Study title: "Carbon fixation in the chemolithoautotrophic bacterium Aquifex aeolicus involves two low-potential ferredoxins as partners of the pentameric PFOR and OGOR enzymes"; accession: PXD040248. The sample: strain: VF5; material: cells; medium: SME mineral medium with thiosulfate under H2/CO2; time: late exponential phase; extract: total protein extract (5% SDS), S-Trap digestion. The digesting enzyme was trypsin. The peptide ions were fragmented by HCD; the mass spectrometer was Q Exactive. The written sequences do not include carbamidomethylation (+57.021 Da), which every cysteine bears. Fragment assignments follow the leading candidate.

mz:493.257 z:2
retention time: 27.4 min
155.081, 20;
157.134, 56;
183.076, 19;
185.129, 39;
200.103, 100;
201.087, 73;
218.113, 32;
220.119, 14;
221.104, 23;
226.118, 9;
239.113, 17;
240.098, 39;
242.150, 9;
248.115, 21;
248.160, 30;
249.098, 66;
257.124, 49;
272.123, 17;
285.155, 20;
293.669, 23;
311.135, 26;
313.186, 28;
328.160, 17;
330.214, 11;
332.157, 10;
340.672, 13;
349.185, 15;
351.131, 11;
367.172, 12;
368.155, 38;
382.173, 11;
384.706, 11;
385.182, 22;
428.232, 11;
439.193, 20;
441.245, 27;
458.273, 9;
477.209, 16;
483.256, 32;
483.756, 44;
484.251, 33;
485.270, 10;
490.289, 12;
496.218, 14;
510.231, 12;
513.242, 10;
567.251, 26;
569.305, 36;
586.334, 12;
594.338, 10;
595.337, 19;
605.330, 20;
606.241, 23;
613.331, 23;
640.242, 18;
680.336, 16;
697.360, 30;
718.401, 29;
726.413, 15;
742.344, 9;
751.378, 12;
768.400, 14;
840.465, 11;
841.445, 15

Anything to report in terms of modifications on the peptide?
Nope.

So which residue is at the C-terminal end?
That is alanine (A).

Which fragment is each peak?
y2+ +QA: 218.113
b2+ +AL: 185.129
b3+ +Q: 313.186
b4+ +Q: 441.245
b5+ +Q: 569.305
b6+ +Q: 697.360
b7+ +A: 768.400
y2-H2O+: 200.103
y2-NH3+: 201.087
y3-NH3+: 272.123
b6-NH3+: 680.336
b7-NH3+: 751.378
a2+: 157.134
precursor-H2O++: 484.251
internal QQA: 328.160
internal QQQ: 385.182
internal QQQQ: 513.242

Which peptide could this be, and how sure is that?
1. ALQQQQAQA (prob. 99%)

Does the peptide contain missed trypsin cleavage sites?
No, none.